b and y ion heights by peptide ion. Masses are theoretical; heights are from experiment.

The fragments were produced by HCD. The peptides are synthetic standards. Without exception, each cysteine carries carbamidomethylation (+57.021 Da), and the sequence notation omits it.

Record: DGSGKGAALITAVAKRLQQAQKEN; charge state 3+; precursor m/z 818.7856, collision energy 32
133.061  16 y1
173.056  13 b2
260.088  5 b3
262.103  5 y2
317.109  7 b4
390.198  49 y3
445.204  11 b5
486.261  9 b11^2
502.226  18 b6
518.257  5 y4
573.263  22 b7
589.294  11 y5
621.849  5 y10^2
644.300  18 b8
706.902  7 y12^2
757.384  24 b9
792.944  11 y14^2
805.473  11 b17^2
849.487  18 y15^2
869.502  18 b18^2
870.468  20 b10
906.029  16 y16^2
933.531  24 b19^2
941.547  20 y17^2
969.050  25 b20^2
977.066  16 y18^2
1005.576  100 y19^2
1033.079  24 b21^2
1042.553  7 b12
1069.624  11 y20^2
1098.135  15 y21^2

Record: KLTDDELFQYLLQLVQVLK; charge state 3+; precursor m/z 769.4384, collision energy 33
147.113  61 y1
242.186  4 b2
244.166  5 y4^2
260.197  38 y2
359.265  28 y3
414.271  6 y7^2
481.745  15 b8^2
487.324  52 y4
545.774  17 b9^2
573.288  5 b5
586.392  61 y5
627.306  17 b10^2
699.476  55 y6
702.330  22 b6
740.390  5 b12^2
815.415  93 b7
827.535  74 y7
940.619  100 y8
962.483  49 b8
1053.703  23 y9
1090.542  83 b9
1216.766  21 y10
1253.605  69 b10
1366.689  23 b11

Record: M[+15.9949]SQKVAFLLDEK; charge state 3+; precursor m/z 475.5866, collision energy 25
147.113  9 y1
235.075  6 b2
246.118  2 b4^2
252.637  7 y4^2
276.155  51 y2
295.652  7 b5^2
309.179  13 y5^2
331.171  16 b6^2
363.133  8 b3
382.713  12 y6^2
391.182  32 y3
404.705  14 b7^2
418.232  2 y7^2
461.247  9 b8^2
491.228  15 b4
504.266  100 y4
531.813  5 y9^2
575.302  3 b10^2
590.297  22 b5
595.843  5 y10^2
617.350  80 y5
639.359  19 y11^2
661.334  37 b6
764.419  58 y6
808.402  38 b7
835.456  28 y7
921.486  7 b8
934.524  4 y8
1062.619  1 y9

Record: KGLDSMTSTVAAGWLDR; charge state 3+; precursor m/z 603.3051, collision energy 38
175.119  63 y1
186.124  1 b2
290.146  13 y2
299.208  2 b3
367.181  8 b7^2
403.230  25 y3
414.235  10 b4
501.267  15 b5
589.309  26 y4
632.307  30 b6
646.331  100 y5
717.368  72 y6
733.355  19 b7
788.405  87 y7
820.387  9 b8
887.473  11 y8
921.435  31 b9
988.521  5 y9
1020.503  8 b10
1091.540  1 b11